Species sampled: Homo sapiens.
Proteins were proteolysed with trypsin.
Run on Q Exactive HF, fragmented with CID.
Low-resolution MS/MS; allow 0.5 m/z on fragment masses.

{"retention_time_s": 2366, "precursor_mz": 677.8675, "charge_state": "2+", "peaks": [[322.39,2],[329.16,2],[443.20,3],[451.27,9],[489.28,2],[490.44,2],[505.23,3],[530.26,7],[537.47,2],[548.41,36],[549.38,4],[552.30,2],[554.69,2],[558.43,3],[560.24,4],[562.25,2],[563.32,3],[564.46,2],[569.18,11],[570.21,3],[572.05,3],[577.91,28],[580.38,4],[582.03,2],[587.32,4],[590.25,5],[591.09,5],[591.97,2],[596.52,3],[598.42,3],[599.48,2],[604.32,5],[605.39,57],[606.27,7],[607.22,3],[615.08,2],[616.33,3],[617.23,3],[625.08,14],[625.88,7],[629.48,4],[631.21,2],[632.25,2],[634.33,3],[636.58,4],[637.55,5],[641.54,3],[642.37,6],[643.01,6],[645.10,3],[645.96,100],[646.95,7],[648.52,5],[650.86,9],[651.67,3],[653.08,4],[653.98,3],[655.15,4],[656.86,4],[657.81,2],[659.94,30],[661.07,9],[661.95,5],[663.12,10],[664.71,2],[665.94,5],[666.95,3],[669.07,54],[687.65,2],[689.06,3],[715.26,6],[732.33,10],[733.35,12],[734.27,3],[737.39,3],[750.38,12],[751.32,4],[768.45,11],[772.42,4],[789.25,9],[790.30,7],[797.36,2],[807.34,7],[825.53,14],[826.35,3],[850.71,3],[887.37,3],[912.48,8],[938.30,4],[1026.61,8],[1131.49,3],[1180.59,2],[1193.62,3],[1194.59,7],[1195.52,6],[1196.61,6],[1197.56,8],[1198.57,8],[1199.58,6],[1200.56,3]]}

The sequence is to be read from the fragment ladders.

Converting the precursor at m/z 677.8675 (2+) to neutral mass gives 1353.720 Da.

y series, C-terminal end first, starting from the mass of water plus a proton (19.018):
y1 451.27: +432.25 = K(+304.21)
y2 548.41: +97.14 = P
y3 605.39: +56.98 = G
y4 768.45: +163.06 = Y
y5 825.53: +57.08 = G
y6 912.48: +86.95 = S
y7 1026.61: +114.13 = N
The whole peptide (MH+) lies 328.12 above the last y ion, matching an open gap

Stepping through the b ions from the N-terminus, beginning from a proton (1.007):
b 329.16: +328.15 = an open gap
b 443.20: +114.04 = N
b 530.26: +87.06 = S
b 587.32: +57.06 = G
b 750.38: +163.06 = Y
b 807.34: +56.96 = G
Taking water and the last b ion from MH+ leaves 529.38 = maybe K(+304.21) + P; order not shown

That gives [gap 328.15]NSGYGPK[+304.2071]; these steps do not settle the rest.

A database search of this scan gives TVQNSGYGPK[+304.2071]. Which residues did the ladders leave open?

TVQ weighs 328.175, for the gap of 328.15.
The whole peptide comes to 1353.721 Da, against 1353.720 measured.

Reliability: 0.99
Identified fragments: 329.16 [b3] | 443.20 [b4] | 451.27 [y1] | 530.26 [b5] | 548.41 [y2] | 549.38 [y2 13C] | 577.91 [y8^2] | 587.32 [b6] | 605.39 [y3] | 606.27 [y3 13C] | 669.07 [prec-H2O^2] | 732.33 [b7-H2O] | 733.35 [b7-NH3] | 734.27 [b7-NH3 13C] | 750.38 [b7] | 751.32 [b7 13C] | 768.45 [y4] | 789.25 [b8-H2O] | 807.34 [b8] | 825.53 [y5] | 826.35 [y5 13C] | 887.37 [b9-NH3] | 912.48 [y6] | 1026.61 [y7]